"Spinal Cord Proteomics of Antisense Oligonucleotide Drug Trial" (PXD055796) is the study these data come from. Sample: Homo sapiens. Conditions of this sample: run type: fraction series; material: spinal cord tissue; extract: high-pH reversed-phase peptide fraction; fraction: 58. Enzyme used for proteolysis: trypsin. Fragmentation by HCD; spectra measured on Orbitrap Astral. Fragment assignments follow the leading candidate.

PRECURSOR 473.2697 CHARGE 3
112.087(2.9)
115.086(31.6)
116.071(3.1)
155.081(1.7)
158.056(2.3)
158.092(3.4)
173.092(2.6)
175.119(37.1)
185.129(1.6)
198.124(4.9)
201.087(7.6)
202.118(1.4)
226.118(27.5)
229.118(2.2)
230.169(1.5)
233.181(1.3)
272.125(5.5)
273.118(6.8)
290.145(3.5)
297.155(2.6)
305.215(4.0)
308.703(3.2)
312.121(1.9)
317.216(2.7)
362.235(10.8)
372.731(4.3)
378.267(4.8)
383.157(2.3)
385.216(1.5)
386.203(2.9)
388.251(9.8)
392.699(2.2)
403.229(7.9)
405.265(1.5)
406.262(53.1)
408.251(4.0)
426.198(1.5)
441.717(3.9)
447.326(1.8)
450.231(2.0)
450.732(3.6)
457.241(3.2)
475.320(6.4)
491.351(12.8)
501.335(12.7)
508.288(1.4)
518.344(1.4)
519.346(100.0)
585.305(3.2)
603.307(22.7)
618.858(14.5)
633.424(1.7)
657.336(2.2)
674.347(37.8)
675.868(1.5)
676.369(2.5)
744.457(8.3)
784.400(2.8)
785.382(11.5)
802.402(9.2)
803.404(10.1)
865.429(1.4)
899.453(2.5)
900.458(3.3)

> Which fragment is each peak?
112.087 = R-17 immonium | 158.092 = y1-17 | 173.092 = int(AE-28) | 175.119 = y1 | 185.129 = int(AL) | 198.124 = int(PQ-28) | 201.087 = int(AE) | 202.118 = y3^2 | 226.118 = int(PQ) | 229.118 = int(LD) | 272.125 = int(AEA) | 273.118 = y2-17 | 290.145 = y2 | 297.155 = int(PQA) | 305.215 = whole tag | 378.267 = a1 | 385.216 = y3-18 | 386.203 = y3-17 | 392.699 = y7-18^2 | 403.229 = y3 | 406.262 = b1 | 426.198 = int(PQAE) | 441.717 = y8-17^2 | 450.231 = y8^2 | 457.241 = y4-17 | 491.351 = a2 | 501.335 = b2-18 | 519.346 = b2 | 585.305 = y5-18 | 603.307 = y5 | 674.347 = y6 | 744.457 = b4 | 784.400 = y7-18 | 785.382 = y7-17 | 802.402 = y7 | 899.453 = y8

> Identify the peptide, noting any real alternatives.
(tmtpro)-TLPQAEALDR
Match probability: 0.99
Also possible: none

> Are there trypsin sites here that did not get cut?
None were missed.

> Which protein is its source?
GTP:AMP phosphotransferase AK3, mitochondrial (AK3, Q9UIJ7), residues 95 to 104.